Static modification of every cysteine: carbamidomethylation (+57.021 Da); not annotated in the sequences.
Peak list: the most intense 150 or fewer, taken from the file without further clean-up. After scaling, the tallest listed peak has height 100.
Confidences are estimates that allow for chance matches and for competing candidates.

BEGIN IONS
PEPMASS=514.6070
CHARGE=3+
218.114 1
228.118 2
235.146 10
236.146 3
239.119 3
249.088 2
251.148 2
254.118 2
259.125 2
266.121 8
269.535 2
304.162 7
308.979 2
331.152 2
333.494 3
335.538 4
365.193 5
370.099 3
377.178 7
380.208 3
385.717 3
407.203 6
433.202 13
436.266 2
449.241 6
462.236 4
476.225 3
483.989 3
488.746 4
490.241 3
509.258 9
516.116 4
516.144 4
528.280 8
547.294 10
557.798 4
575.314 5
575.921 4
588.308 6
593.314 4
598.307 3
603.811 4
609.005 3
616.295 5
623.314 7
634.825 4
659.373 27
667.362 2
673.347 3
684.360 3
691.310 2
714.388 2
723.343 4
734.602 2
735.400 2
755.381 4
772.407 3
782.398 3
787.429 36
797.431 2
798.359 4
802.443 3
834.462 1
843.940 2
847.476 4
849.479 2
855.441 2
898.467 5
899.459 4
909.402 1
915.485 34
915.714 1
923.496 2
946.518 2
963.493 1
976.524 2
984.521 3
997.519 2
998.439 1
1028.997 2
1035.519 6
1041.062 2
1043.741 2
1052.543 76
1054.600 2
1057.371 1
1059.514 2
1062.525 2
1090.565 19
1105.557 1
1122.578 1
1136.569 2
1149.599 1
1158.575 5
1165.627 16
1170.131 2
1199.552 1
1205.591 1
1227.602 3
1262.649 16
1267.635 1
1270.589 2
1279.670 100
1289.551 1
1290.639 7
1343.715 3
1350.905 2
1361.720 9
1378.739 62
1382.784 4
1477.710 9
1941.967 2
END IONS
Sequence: YVNIHQQLLEER (0.99)
Modifications: none
Elemental formula: C68H108N20O21
Calculated mass: 1540.7998 Da
Explained intensity: 61%
Cleavages seen: 9 of 11
Protein match: Tetratricopeptide repeat protein 27 (Ttc27, Q8CD92)
Location: 192-203
Taxon: Mus musculus
Precursor neutral mass: 1540.799 Da
Annotation: 235.15 a(2); 251.15 int(IH); 304.16 y(2); 365.19 int(NIH); 377.18 b(3); 433.20 y(3); 449.24 y(7)-H2O++; 528.28 y(4)-H2O; 659.37 y(5); 755.38 b(6); 787.43 y(6); 898.47 y(7)-NH3; 915.49 y(7); 1035.52 y(8)-NH3; 1052.54 y(8); 1165.63 y(9); 1262.65 y(10)-NH3; 1279.67 y(10); 1361.72 y(11)-NH3; 1378.74 y(11)

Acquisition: The sample was obtained from Mus musculus. Sample conditions: treatment: proximity-dependent biotinylation of Lima1 interactors; extract: anti-biotin antibody enrichment of biotinylated peptides. Proteins were subjected to digestion with trypsin. The mass spectrometer was timsTOF Pro. Where isotope peaks gave a fragment's charge, it was converted to its singly charged m/z.